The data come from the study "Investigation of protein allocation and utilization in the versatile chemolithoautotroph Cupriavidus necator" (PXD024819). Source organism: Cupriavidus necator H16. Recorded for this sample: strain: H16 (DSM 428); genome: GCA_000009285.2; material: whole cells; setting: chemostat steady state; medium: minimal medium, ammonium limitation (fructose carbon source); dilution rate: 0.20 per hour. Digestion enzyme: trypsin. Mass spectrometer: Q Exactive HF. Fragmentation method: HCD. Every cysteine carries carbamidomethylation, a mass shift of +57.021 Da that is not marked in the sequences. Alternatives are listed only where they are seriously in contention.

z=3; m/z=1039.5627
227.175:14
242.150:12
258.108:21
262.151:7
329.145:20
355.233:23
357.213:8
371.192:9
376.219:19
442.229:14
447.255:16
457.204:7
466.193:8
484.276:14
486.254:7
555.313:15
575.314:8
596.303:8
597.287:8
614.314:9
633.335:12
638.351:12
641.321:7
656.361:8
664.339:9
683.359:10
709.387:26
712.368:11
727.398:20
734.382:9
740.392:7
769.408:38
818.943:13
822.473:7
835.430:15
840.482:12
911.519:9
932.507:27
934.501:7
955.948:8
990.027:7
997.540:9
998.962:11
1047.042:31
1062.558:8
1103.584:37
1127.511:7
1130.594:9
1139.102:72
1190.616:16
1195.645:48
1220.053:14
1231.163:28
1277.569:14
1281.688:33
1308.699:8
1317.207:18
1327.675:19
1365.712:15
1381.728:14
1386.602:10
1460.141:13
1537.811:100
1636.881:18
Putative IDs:
#1 LLQEATAIAINDGGIVPIHQQVTTWATQK (99%)
Elemental formula: C139H226N38O43
Calculated mass: 3115.6666 Da
Mass error: -0.1 ppm
Share of listed intensity explained: 83%
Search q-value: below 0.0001
Protein match: ABC transporter substrate-binding protein (H16_A3298, Q0K6J9)
Location: 480-508
Measured neutral mass: 3115.666 Da
Explained peaks:
mz,ion
1537.811,y13
1139.102,y21++
1195.645,y22++
769.408,y13++
1103.584,y20++
1281.688,y24++
1047.042,y19++
1231.163,y23++
932.507,y17++
709.387,b7-H2O
355.233,b3
258.108,internal QE
727.398,b7
329.145,internal QEA
1327.675,y11
376.219,y3
1317.207,y25++
1636.881,y14
447.255,y4
1190.616,y10
835.430,y7
555.313,b5
1381.728,y26++
484.276,b4
442.229,internal LQEA
227.175,b2
818.943,y14++
638.351,b6-H2O
242.150,internal LQ
633.335,y5
840.482,b8
712.368,y12-NH3++
734.382,y6
911.519,b9
664.339,y11++
1130.594,y21-NH3++
371.192,internal LQE
656.361,b6
1062.558,y9
357.213,internal ATAI
1308.699,y25-NH3++
990.027,y18++
822.473,b8-H2O
934.501,y8